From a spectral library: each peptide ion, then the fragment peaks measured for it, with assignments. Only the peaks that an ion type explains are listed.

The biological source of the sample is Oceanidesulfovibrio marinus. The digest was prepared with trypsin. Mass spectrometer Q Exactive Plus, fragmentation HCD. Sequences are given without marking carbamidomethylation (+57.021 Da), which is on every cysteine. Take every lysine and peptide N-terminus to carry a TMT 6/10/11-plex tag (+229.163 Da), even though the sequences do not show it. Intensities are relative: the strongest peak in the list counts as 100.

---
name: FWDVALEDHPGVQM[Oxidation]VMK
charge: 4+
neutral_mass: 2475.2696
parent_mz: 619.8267
x: [101.0712,104.0530,110.0714,120.0808,155.0812,157.1331,185.1281,230.1700,243.1330,254.1614,376.2746,377.2374,382.1343,382.2075,495.2178,507.3151,535.8139,563.3184,567.8133,603.8245,604.0756,604.3269,606.3836,671.8339,678.3434,689.4199,748.8717,753.4193,758.3769,777.4119,782.9215,798.4055,814.9159,848.4472,862.4341,935.9514,961.5361,1070.6232,1205.6029,1342.6622]
int: [9,7,13,3,3,3,2,12,3,3,64,5,3,8,3,100,5,3,5,3,4,4,30,7,50,5,8,3,3,25,3,22,4,28,30,9,3,3,6,5]
annotation: ["Q immonium","M immonium","H immonium","F immonium","PG internal","AL-CO internal","AL internal","intact tag","LE internal","y(2)^2","y(1)","b(1)","EDH internal","PGVQ internal","LEDH internal","y(2)","y(8)-CH4SO^2","b(2)","y(8)^2","precursor-CH4SO^4","precursor-CH4SO^4 M+1","precursor-CH4SO^4 M+2","y(3)","b(9)^2","b(3)","y(4)-CH4SO","b(11)^2","y(4)","y(11)^2","b(4)","y(12)-CH4SO^2","b(12)^2","y(12)^2","b(5)","b(13)^2","b(14)^2","b(6)","y(8)-CH4SO","b(8)","b(9)"]
Estimated probability: 0.99